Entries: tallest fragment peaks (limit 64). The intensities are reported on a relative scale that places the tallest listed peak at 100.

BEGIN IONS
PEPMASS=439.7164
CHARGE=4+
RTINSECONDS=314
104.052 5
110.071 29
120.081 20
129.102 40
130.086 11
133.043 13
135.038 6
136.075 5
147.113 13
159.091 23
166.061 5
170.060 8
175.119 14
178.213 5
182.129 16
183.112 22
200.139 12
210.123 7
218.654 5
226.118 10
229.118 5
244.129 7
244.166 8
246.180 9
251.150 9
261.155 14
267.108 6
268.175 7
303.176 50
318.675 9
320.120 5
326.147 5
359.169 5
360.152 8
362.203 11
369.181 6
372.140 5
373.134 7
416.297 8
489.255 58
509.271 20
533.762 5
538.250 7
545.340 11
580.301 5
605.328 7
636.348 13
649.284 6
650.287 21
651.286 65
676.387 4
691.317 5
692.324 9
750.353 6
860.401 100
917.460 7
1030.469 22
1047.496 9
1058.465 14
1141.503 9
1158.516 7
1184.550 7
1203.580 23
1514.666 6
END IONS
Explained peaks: 147.113: y1 | 261.155: y2 | 362.203: y3 | 509.271: y4 | 1514.666: y12 | 538.250: b8^2 | 359.169: b8^3 | 129.102: y1-H2O | 130.086: y1-NH3 | 244.129: y2-NH3 | 691.317: y11-H2O^2 | 1058.465: b8-NH3 | 110.071: Imm-H | 120.081: Imm-F | 159.091: Imm-W
Putative peptide: KLDEWHEHTAFTNK, probability 0.99
Elemental formula: C79H114N22O24
Calculated mass: 1754.8376 Da
Mass error: -0.6 ppm
Explained intensity: 25%
Neutral mass: 1754.836 Da

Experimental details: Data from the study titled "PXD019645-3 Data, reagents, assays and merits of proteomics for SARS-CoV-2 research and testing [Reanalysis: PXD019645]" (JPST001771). The sample: material: cells. enzyme=trypsin. The instrument in this experiment was Orbitrap Fusion Lumos.